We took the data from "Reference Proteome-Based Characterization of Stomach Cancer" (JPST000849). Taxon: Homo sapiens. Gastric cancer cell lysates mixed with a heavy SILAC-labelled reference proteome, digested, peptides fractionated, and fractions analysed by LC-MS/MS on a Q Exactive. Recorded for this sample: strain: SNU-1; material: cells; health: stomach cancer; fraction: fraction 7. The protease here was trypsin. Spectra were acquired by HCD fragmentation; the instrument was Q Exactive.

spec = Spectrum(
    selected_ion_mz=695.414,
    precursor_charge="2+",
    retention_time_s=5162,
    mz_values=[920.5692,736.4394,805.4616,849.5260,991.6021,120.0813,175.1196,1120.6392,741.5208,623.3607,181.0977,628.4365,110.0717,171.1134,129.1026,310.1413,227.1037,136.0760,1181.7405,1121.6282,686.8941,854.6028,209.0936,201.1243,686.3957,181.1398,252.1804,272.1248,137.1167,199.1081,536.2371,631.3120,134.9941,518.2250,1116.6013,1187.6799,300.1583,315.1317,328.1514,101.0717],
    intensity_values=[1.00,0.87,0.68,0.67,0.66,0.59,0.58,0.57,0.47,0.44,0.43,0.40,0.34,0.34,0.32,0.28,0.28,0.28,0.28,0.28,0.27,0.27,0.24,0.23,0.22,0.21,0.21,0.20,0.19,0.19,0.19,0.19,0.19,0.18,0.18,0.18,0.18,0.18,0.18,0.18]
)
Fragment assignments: 181.1398 = y1, 623.3607 = y5, 736.4394 = y6, 849.5260 = y7, 920.5692 = y8, 991.6021 = y9, 1120.6392 = y10, 171.1134 = b2, 686.8941 = parent-NH3++, 272.1248 = int EAA, 300.1583 = int VEA
Candidates, best first:
1. LGVEAALINTNLR[Label:13C(6)], probability 99%
Chemical formula: C54[13C]6H106N18O19
Explained intensity: 39%
Bonds covered: 8 of 12
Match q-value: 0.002
Taxon: Homo sapiens